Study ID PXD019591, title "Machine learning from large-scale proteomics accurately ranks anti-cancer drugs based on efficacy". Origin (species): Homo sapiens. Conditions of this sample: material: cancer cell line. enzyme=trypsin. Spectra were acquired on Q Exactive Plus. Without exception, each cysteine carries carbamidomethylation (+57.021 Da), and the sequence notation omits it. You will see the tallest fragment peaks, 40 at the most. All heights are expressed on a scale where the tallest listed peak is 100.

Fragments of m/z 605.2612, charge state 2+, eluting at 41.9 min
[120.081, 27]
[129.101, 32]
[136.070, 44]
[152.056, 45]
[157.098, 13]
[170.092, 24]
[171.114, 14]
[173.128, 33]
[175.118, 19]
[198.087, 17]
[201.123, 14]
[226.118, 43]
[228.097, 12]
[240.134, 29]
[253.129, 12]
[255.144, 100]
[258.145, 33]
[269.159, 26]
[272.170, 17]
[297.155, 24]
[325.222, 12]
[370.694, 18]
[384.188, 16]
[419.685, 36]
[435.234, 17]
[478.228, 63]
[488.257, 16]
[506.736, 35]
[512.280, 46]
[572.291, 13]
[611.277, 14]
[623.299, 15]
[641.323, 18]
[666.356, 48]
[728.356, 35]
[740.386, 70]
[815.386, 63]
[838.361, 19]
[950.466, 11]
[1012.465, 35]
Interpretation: VGS(+79.97)ASSEGSIHV (99%)
Molecular formula: C46H77N14O22P
Calculated mass: 1208.5074 Da
Explained intensity: 54%
Taxon: Homo sapiens
Measured neutral mass: 1208.508 Da
Specificity: one end was not made by the enzyme
Fragment matches: 129.101 a2, 157.098 b2, 173.128 int SI-CO, 201.123 int SI, 226.118 b3-H3PO4, 240.134 int GSI-H2O, 255.144 y2, 258.145 int GSI, 297.155 b4-H3PO4, 384.188 b5-H3PO4, 478.228 y10-H3PO4^2, 506.736 y11-H3PO4^2, 512.280 y5, 641.323 y6, 728.356 y7, 815.386 y8, 1012.465 y11-H3PO4